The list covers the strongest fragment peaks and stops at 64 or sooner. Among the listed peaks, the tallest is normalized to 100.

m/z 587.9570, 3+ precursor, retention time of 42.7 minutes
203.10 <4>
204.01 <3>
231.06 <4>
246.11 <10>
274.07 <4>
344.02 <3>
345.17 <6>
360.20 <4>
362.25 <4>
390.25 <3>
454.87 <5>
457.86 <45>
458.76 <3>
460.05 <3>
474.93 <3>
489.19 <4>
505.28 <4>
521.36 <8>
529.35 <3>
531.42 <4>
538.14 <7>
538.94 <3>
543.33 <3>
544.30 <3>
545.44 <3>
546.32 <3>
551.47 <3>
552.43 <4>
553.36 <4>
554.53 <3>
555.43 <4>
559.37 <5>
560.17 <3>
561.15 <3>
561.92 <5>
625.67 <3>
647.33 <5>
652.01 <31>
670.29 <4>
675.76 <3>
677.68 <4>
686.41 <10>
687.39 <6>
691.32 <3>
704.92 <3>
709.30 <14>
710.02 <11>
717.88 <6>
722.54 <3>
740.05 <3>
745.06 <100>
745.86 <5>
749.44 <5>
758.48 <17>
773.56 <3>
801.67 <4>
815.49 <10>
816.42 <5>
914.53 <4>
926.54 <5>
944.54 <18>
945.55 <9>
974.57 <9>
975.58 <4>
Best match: C(cam)LADGREPGGPSFTIGK
Estimated probability: 99%
Alternative assignments: none close
Modifications: carbamidomethylation on C1; Precursor error: -1.4 ppm; Intensity explained: 36%; Backbone bonds with an ion: 4 of 16; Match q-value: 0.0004; Precursor neutral mass: 1760.849 Da; Order not shown by the fragments: C1-L2, G5-G10, P11-K17
Annotation:
246.11,a2
274.07,b2
345.17,b3
460.05,b4
652.01,y13 2+
709.30,y14 2+
745.06,y15 2+
749.44,y7

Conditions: Organisms in this study: Mus musculus and Rattus norvegicus. The sample: material: brain membrane fraction; genotype: NRX3 knockout; treatment: affinity purification with anti-NRX3; method: Orbitrap Elite, CID top10. Cleaved with trypsin. Fragmentation mode: CID. Expect fragment mass errors of up to 0.5 m/z.